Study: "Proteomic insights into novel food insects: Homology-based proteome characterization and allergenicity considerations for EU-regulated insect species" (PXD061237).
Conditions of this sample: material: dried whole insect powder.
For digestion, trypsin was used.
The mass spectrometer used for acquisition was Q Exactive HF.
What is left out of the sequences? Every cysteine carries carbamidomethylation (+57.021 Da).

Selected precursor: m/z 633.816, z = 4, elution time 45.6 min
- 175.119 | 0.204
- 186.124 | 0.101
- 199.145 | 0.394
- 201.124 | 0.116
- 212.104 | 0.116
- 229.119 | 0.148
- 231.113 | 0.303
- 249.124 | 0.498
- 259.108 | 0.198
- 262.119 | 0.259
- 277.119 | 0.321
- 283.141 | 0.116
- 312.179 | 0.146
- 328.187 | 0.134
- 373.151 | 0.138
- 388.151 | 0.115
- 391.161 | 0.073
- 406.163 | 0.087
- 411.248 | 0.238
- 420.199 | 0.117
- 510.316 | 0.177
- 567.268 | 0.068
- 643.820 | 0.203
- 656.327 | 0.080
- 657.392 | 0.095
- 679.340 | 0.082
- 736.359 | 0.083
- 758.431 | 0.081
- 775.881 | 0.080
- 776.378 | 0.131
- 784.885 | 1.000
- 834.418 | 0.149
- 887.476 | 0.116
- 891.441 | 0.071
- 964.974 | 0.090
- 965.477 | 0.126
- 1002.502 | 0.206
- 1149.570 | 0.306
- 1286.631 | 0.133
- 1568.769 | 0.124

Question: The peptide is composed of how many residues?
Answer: 21 residues long.

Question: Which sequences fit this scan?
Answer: VVEFEFNVPNAHFDETFVVHR
ID confidence: 0.99
Also possible: n/a

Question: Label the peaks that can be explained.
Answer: {"175.119": "y1+", "199.145": "b2+", "201.124": "internal VE-CO", "212.104": "internal PN", "229.119": "internal VE", "231.113": "internal TF-H2O", "249.124": "internal TF", "259.108": "internal EF-H2O", "262.119": "internal FN", "277.119": "internal EF", "283.141": "internal PNA", "312.179": "y2+", "328.187": "b3+", "373.151": "internal EFN-H2O", "388.151": "internal EFE-H2O", "391.161": "internal EFN", "406.163": "internal EFE", "411.248": "y3+", "420.199": "internal PNAH", "510.316": "y4+", "567.268": "internal PNAHF", "643.820": "y10++", "679.340": "y11++", "736.359": "y12++", "758.431": "y6+", "775.881": "y13-H2O++", "776.378": "y13-NH3++", "784.885": "y13++", "834.418": "y14++", "887.476": "y7+", "891.441": "y15++", "964.974": "y16++", "965.477": "y16++ 13C", "1002.502": "y8+", "1149.570": "y9+", "1286.631": "y10+", "1568.769": "y13+"}

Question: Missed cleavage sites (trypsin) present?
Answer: No site was missed.